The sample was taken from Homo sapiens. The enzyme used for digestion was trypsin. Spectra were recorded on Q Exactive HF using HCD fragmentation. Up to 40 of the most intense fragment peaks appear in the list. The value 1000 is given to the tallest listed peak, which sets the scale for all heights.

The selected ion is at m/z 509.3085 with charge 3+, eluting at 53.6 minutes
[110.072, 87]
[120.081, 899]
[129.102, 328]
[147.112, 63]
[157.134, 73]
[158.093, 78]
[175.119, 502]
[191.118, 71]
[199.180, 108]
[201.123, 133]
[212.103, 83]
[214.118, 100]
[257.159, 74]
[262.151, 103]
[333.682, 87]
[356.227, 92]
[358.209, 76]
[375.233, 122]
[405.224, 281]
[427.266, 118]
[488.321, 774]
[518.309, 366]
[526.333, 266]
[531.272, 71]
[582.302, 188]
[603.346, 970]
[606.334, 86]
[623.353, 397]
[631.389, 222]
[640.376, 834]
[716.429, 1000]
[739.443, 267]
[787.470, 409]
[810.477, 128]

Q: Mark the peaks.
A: y1 175.119, y2 262.151, y3 375.233, y4 488.321, y5 603.346, y6 716.429, y7 787.470, b2 257.159, b4 427.266, b5 526.333, b6 640.376, b7 739.443, b8 810.477, y1-NH3 158.093, y3-NH3 358.209, b2-H2O++ 120.081, b6-NH3 623.353, internal LS 201.123, internal VN 214.118

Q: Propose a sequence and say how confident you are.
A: KQGLVNVALDILSR - 0.99

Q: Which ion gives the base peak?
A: The ion y6 accounts for m/z 716.429: the last 6 residues (LDILSR), charge 1+.

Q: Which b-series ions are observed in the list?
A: b2, b4, b5, b6, b7 and b8.

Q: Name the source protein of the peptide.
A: Transformation/transcription domain-associated protein (TRRAP, Q9Y4A5), residues 3050 to 3063.